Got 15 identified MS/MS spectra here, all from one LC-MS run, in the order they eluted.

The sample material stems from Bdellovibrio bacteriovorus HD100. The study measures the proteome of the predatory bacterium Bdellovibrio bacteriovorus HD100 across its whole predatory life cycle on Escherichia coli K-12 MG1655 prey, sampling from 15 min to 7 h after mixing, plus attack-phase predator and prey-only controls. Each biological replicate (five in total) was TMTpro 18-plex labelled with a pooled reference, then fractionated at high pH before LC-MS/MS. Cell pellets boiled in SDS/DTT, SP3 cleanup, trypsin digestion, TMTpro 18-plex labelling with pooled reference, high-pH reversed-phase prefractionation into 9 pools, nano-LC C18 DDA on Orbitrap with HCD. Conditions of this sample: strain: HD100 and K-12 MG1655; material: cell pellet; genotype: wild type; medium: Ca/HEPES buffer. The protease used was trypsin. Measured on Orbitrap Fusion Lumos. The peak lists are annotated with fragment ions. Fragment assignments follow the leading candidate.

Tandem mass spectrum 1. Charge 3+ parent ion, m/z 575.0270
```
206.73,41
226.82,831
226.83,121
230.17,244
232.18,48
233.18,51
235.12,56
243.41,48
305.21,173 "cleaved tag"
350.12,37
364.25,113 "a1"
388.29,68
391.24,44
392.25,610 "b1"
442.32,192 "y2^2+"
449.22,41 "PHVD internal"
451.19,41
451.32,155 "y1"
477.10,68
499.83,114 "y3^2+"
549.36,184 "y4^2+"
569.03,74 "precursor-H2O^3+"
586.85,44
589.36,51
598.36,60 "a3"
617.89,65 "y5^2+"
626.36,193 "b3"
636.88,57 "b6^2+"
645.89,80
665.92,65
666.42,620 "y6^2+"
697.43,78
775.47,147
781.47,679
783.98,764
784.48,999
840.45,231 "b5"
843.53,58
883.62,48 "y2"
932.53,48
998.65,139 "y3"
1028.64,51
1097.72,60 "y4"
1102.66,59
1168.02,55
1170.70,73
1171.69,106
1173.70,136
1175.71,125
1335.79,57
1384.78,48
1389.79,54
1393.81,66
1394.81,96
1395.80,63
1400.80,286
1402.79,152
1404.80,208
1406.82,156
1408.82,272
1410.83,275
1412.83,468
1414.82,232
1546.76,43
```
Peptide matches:
#1 (tmtpro)-SPHVDK(tmtpro)K(tmtpro) | 0.99

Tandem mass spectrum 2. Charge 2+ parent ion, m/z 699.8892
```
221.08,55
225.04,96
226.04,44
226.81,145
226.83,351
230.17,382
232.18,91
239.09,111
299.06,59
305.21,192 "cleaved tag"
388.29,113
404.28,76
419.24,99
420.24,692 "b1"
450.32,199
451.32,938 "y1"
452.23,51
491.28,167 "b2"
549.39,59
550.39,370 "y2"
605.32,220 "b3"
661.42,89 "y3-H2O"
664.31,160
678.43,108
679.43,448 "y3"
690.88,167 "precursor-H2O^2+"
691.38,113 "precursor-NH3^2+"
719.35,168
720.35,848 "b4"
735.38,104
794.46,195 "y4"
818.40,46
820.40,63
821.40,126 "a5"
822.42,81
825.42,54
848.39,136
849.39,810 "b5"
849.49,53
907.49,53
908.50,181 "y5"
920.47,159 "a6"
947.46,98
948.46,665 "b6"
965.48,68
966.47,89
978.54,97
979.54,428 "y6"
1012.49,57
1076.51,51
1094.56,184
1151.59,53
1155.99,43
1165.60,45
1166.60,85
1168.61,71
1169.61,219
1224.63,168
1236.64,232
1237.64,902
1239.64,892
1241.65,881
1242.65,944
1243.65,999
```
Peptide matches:
#1 (tmtpro)-DANDEVK(tmtpro) | 0.99

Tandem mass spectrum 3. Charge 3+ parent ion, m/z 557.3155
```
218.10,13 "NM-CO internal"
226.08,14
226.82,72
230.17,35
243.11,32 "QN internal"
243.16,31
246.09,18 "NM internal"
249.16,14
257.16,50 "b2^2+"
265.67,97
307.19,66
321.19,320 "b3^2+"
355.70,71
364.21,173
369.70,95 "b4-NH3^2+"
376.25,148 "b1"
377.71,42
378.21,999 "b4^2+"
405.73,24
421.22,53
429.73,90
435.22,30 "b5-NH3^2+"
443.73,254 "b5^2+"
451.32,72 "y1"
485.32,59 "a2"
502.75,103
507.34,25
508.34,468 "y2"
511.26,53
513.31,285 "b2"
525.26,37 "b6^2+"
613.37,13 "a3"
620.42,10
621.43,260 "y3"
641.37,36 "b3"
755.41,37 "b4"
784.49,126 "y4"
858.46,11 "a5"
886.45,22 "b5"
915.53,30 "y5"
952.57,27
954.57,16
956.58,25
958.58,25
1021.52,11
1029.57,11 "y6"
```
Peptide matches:
#1 (tmtpro)-AHQNMYIGK(tmtpro) | 0.99

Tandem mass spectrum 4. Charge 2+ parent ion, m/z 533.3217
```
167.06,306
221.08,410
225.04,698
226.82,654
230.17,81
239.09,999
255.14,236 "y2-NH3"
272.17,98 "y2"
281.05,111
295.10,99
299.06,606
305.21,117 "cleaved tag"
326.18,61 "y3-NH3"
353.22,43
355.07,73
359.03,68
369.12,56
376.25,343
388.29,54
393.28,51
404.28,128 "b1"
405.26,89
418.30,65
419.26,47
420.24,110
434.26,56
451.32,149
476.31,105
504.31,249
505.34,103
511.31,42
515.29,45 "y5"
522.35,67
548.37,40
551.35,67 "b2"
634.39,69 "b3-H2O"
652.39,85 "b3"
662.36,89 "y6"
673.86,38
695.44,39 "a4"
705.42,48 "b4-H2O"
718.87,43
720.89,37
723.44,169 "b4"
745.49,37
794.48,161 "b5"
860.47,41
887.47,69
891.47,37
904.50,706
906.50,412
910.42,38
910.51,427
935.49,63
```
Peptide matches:
#1 (tmtpro)-VFTAAPR | 0.90

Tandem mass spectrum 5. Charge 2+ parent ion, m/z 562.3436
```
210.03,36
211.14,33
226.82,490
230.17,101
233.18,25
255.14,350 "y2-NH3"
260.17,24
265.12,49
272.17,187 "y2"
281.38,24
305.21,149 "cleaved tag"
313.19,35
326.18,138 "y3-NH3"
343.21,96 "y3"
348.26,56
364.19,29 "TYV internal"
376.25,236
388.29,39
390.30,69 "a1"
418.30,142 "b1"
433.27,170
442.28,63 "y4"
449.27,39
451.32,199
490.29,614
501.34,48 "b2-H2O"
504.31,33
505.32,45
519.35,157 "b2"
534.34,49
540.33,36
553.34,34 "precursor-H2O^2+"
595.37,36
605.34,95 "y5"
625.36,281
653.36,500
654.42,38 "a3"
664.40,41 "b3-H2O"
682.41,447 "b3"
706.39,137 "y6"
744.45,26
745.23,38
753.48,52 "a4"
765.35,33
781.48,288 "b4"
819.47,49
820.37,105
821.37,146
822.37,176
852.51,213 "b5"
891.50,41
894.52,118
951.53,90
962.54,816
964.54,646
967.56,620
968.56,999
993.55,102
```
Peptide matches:
#1 (tmtpro)-LTYVAPR | 0.99

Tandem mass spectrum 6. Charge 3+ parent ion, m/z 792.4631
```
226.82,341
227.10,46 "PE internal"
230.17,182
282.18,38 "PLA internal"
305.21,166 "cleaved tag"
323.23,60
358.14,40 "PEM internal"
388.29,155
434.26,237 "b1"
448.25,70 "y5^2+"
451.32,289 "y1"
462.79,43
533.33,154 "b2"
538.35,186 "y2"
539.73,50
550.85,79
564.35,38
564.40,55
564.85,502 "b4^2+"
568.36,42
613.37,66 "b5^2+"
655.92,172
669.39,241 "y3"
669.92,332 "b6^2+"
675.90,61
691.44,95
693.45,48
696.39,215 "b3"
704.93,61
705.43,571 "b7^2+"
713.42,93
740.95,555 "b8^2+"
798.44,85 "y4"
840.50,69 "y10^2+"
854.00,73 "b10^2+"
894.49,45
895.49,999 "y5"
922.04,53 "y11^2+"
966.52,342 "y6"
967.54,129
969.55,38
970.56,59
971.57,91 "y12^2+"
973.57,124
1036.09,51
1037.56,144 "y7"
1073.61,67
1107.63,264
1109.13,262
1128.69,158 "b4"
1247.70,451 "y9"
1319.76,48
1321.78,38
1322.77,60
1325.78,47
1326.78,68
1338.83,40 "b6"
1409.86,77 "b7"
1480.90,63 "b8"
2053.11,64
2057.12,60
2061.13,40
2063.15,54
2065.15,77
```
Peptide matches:
#1 (tmtpro)-EVYK(tmtpro)PLAAPEMSK(tmtpro) | 0.99

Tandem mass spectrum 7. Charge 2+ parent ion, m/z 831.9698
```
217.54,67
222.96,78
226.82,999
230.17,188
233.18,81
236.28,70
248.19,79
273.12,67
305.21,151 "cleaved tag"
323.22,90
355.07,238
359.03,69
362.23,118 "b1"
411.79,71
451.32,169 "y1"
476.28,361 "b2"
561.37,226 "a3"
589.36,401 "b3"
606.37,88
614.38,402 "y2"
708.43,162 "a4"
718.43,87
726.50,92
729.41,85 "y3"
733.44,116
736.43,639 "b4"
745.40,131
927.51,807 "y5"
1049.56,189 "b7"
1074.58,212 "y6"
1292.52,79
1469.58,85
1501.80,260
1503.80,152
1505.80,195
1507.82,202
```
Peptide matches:
#1 (tmtpro)-GNIFPTDYK(tmtpro) | 0.99

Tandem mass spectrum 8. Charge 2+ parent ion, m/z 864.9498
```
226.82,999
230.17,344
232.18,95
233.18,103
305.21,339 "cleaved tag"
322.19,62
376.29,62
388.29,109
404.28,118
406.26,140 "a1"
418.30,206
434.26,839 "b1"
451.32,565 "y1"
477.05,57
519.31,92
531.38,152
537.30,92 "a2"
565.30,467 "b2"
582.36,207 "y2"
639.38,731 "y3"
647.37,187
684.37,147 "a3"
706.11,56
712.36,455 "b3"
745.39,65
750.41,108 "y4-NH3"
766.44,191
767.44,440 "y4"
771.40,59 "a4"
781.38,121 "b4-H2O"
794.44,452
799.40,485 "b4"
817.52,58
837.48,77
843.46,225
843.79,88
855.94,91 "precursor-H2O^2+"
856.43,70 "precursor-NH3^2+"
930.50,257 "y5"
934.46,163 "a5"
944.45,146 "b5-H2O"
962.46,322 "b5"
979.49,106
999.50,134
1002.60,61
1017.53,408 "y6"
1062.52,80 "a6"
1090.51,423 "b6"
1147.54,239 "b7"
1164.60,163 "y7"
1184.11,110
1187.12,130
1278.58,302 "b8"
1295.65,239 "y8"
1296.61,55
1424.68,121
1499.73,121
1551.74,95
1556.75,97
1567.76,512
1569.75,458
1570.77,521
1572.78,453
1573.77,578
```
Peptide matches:
#1 (tmtpro)-EMFSYQGMK(tmtpro) | 0.99

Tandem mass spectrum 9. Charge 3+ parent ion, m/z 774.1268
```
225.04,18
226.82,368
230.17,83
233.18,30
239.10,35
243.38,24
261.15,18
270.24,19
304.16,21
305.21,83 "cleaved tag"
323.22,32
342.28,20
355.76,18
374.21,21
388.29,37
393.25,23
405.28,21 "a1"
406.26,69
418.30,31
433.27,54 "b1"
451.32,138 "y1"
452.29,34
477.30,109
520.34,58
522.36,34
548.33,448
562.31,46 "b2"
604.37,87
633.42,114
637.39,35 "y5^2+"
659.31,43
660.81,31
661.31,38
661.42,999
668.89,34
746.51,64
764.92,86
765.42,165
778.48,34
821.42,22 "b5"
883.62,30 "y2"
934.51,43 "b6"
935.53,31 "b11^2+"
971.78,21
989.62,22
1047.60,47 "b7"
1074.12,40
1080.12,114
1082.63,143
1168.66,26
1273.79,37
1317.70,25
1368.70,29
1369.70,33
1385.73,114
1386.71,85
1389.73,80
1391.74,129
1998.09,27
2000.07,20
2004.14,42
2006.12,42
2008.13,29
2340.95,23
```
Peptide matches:
#1 (tmtpro)-QEASTLIENFK(tmtpro)K(tmtpro) | 0.90

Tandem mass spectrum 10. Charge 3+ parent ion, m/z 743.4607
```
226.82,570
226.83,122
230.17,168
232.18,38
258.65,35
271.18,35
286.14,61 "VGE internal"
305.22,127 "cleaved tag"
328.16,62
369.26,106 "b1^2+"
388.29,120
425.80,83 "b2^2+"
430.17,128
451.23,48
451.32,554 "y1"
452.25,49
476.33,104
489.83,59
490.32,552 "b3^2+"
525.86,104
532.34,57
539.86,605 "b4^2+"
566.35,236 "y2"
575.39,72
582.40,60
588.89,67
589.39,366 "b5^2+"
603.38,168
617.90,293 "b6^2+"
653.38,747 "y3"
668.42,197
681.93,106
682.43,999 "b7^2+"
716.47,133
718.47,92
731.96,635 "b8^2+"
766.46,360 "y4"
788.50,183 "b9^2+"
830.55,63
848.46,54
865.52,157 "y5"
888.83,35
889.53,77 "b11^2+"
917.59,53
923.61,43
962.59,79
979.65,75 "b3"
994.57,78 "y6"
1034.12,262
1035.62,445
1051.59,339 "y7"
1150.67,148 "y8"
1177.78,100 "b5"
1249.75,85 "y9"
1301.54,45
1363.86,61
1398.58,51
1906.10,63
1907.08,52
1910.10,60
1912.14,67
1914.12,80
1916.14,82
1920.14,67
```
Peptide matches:
#1 (tmtpro)-K(tmtpro)IEVVGEVISDK(tmtpro) | 0.99

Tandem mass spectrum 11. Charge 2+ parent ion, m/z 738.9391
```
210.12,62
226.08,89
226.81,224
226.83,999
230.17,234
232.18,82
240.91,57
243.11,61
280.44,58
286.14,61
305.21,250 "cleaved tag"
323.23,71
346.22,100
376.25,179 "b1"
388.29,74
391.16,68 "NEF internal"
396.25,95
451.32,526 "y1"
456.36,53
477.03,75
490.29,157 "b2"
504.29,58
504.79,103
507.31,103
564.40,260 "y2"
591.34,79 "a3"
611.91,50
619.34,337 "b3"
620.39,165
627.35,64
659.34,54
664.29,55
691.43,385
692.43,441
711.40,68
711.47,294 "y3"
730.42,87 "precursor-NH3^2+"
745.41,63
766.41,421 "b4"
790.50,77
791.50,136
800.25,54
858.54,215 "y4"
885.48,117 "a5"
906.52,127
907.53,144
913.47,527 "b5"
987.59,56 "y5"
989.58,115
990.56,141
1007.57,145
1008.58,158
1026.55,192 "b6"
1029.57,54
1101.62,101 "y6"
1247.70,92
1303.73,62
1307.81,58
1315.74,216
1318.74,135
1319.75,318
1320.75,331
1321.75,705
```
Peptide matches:
#1 (tmtpro)-ANEFFIK(tmtpro) | 0.85
#2 (tmtpro)-ANEFFLK(tmtpro) | 0.15
I/L variants: identical fragment masses.

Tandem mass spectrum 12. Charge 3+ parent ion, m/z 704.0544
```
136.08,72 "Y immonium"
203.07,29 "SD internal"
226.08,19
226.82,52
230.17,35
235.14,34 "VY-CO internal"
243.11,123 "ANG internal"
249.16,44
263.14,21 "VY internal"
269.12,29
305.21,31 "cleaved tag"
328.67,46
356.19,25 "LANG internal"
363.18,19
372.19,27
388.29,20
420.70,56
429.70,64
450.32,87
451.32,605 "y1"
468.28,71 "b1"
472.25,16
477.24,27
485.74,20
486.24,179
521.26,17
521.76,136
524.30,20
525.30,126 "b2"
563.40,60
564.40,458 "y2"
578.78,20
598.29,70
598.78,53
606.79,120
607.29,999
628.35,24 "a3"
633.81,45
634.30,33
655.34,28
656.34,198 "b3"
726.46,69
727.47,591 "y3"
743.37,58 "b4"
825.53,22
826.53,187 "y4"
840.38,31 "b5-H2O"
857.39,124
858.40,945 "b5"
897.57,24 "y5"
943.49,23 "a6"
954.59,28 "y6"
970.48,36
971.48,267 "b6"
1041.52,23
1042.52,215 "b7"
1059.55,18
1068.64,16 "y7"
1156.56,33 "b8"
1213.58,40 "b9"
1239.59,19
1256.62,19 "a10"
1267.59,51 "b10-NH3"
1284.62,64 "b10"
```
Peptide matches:
#1 (tmtpro)-YGMSDLANGAVYIK(tmtpro) | 0.99

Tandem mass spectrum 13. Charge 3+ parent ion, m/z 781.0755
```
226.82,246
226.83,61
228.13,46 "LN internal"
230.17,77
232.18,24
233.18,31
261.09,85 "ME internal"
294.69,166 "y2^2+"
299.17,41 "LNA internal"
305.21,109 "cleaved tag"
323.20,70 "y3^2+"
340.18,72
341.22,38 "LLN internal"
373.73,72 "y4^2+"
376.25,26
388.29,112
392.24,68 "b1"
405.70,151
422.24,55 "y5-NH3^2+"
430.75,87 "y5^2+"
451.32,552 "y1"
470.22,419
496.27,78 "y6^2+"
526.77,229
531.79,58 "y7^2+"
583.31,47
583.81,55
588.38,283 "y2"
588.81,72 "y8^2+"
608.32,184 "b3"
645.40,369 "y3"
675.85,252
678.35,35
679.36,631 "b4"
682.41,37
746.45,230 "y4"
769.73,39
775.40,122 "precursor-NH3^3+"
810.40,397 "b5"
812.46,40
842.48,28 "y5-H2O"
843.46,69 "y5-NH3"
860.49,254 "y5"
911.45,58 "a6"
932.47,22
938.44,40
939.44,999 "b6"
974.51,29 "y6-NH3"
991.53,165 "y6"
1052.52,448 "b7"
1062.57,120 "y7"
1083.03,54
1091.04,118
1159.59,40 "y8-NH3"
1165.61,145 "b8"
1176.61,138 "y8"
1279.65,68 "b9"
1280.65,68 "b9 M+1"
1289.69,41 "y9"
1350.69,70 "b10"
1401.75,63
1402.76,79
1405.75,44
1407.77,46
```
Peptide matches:
#1 (tmtpro)-SSEAMELLNAMNTGHK(tmtpro) | 0.99

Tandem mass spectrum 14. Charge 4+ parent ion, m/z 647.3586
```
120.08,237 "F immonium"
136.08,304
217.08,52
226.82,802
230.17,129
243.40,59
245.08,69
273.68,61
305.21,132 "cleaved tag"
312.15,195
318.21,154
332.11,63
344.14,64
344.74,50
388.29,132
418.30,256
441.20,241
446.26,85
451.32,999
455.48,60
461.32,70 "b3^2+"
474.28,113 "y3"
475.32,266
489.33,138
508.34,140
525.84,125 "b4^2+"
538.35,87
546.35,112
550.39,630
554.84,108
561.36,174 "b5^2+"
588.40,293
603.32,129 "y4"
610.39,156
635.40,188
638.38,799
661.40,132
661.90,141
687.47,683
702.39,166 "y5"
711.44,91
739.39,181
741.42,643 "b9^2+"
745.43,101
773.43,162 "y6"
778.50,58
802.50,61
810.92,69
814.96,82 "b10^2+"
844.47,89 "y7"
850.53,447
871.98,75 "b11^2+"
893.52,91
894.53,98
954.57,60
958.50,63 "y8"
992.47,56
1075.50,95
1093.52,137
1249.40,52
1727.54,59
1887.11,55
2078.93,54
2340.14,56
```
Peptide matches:
#1 (tmtpro)-K(tmtpro)ALEATSGDFNAAVEWLR | 0.99
Another precursor seems to contribute: (tmtpro)-LAVVYPVDEVVK(tmtpro) (3+), giving 451.32 -> y1, 489.33 -> b2, 550.39 -> y2, 588.40 -> b3, 687.47 -> b4, 850.53 -> b5, 893.52 -> y5

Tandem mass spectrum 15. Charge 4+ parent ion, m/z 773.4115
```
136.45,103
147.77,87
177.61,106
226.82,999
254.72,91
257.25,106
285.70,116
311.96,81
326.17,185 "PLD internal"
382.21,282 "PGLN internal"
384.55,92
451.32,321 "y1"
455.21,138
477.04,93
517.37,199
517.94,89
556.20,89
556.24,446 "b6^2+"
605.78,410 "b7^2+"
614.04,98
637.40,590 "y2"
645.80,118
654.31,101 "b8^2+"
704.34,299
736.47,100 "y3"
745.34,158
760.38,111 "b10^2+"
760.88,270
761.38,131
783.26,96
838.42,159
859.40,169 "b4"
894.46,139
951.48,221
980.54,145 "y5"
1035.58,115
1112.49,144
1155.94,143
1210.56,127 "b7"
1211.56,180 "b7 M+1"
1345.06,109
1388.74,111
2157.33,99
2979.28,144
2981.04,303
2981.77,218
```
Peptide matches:
#1 (tmtpro)-MYEMHDVPVLPGLNPLDEVWK(tmtpro) | 0.90